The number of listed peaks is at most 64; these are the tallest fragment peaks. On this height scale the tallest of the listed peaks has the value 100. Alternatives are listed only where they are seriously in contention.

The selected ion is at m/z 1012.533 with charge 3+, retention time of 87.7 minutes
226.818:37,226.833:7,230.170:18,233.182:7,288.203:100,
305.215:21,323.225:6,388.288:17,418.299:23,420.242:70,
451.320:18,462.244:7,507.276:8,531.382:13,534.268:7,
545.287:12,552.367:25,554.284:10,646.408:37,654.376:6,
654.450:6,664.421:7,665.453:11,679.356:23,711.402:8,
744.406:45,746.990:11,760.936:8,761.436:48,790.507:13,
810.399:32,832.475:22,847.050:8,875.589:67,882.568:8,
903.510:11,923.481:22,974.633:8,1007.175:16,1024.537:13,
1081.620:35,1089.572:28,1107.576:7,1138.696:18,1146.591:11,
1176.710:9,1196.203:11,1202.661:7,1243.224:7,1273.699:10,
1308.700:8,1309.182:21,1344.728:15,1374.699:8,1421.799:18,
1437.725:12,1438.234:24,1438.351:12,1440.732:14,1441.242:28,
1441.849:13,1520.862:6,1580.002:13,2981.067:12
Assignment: (+304.21)-N(+0.98)STAMLTTFNEVNMK(+304.21)PIMDLR
Posterior probability: 99%
Alternative assignments: none found
Mods: a TMTpro tag on the N-terminus, deamidation on N1 and a TMTpro tag on K15
Chemical formula: C119[13C]14H221N29[15N]4O40S3
Theoretical neutral mass: 3034.5787 Da
Intensity explained: 36%
Cleavages seen: 13 of 20
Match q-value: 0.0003
Neutral mass: 3034.577 Da
Peaks accounted for: 288.203 [y2], 534.268 [y4], 744.406 [y6], 1176.710 [y7], 654.376 [y8++], 1421.799 [y9], 711.402 [y9++], 1520.862 [y10], 760.936 [y10++], 420.242 [b1], 507.276 [b2], 679.356 [b4], 810.399 [b5], 923.481 [b6], 1024.537 [b7], 1146.591 [b15++], 1374.699 [b19++], 1107.576 [b8-H2O], 305.215 [cleaved tag]

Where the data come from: The digesting enzyme was trypsin. Acquisition instrument: Orbitrap Fusion Lumos.